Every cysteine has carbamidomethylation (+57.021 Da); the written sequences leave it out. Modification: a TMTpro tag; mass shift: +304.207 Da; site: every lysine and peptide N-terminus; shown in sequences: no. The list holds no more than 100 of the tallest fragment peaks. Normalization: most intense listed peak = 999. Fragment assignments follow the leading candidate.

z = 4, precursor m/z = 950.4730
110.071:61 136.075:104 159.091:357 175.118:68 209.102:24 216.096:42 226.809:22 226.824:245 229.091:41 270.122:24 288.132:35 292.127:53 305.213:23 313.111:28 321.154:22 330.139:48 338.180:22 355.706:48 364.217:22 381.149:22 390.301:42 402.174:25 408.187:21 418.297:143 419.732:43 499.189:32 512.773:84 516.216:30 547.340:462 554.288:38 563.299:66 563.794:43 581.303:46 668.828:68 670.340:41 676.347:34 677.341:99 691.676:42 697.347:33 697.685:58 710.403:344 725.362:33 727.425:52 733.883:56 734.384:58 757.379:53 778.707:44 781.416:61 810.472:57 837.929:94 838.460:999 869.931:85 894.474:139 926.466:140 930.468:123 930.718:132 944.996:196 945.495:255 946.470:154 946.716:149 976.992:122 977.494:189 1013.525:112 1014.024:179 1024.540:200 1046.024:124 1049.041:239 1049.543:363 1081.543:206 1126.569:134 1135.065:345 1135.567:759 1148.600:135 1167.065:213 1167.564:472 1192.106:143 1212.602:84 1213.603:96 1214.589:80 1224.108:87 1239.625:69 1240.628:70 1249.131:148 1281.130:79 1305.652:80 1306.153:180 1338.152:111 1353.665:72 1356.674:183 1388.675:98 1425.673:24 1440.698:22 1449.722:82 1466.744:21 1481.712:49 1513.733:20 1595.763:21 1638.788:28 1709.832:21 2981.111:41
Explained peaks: 175.118: y1 +R, 338.180: y2 +Y, 581.303: y5 +GVS, 781.416: y7 +SL, 1212.602: y11, 869.931: y16++, 926.466: y17++ +I, 976.992: y18++ +T, 697.347: y19+++ +H, 1167.065: y22++ +GDA, 418.297: b1 +L, 547.340: b2 +E, 710.403: b3 +Y, 838.460: b4 +Q, 1024.540: b5 +W, 1239.625: b7 +TN, 1353.665: b8 +N, 1466.744: b9 +I, 1638.788: b11 +GD, 1709.832: b12 +A, 321.154: y2-NH3, 408.187: y3-NH3, 563.299: y5-H2O, 1081.543: y10-NH3, 1148.600: y11-CH4SO, 837.929: y16-CH4SO++, 894.474: y17-CH4SO++, 944.996: y18-CH4SO++, 1135.065: y22-CH4SO++, 1214.589: y23-H2O++, 1449.722: b9-NH3, 390.301: a1, 330.139: internal TNN, 381.149: internal GDAH, 402.174: internal WTN, 516.216: internal WTNN, 110.071: Imm-H, 136.075: Imm-Y, 159.091: Imm-W, 305.213: tag ion, 697.685: y19+++ M+1, 945.495: y18-CH4SO++ M+1, 977.494: y18++ M+1, 1135.567: y22-CH4SO++ M+1, 1167.564: y22++ M+1, 1213.603: y11 M+1, 1240.628: b7 M+1
Shortlist: {"LEYQWTNNIGDAHTIGTRPDNGM[+15.9949]LSLGVSYR": "very high"}
Precursor error: -3.3 ppm
Intensity explained: 62%
Backbone bonds with an ion: 18 of 30

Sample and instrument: Proteins were digested with trypsin. Instrument for these spectra: Orbitrap Fusion Lumos.